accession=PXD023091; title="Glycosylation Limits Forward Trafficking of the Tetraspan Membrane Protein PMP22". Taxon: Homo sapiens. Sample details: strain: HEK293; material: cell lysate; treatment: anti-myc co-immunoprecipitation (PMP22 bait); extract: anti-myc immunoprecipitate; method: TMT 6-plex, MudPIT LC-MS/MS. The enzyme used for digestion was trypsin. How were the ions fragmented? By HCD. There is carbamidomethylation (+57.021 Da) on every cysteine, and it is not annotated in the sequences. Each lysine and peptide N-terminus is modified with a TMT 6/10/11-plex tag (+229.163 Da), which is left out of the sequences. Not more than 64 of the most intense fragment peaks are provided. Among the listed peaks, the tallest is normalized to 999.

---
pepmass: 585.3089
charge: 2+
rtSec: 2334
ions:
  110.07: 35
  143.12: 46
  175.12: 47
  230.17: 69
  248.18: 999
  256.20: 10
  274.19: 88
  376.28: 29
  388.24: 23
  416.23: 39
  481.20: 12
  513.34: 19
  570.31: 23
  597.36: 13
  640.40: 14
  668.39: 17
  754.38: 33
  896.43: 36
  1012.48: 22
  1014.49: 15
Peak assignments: 175.12: y(1), 230.17: intact tag, 274.19: y(2), 388.24: a(2), 416.23: b(2), 570.31: b(4), 754.38: y(7), 896.43: b(7)
Hits:
* GEPGPNDVR	0.99
PTMs: only the fixed ones | Molecular formula: C46[13C]4H81N14[15N]O17 | Mass error: -0.6 ppm | Share of listed intensity explained: 23% | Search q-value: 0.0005 | Protein: La-related protein 1 (LARP1, Q6PKG0) | Protein positions: 37-45 | Taxon: Homo sapiens